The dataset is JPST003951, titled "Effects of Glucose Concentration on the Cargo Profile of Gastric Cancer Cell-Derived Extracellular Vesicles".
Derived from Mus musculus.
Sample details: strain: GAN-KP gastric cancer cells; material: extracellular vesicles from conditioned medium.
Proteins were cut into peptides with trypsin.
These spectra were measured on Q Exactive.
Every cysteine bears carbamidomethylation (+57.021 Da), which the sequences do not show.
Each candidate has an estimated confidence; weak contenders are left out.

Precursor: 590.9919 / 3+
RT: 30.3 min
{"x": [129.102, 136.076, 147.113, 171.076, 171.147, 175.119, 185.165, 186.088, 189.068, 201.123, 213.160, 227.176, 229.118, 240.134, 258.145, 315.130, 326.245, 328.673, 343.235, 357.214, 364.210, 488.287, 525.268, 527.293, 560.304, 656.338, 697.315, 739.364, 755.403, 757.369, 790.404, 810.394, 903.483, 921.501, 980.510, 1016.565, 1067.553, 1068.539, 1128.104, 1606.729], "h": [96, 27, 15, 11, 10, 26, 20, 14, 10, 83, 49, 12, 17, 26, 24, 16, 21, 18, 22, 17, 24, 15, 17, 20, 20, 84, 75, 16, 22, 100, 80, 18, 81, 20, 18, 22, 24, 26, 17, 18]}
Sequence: DIKGQNVLLTENAEVK, probability 0.99
Mods: none
Formula: C76H131N21O27
Calculated mass: 1769.9523 Da
Mass error: +0.9 ppm
Intensity explained: 49%
Cleavages seen: 8 of 15
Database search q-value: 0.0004
Measured neutral mass: 1769.954 Da
Annotation:
129.102 → y1-H2O
147.113 → y1
201.123 → a2
229.118 → b2
315.130 → int(ENA)
326.245 → int(VLL)
328.673 → b6(2+)
357.214 → b3
525.268 → b5-NH3
560.304 → y5
656.338 → b6
755.403 → b7
790.404 → y7
903.483 → y8
1016.565 → y9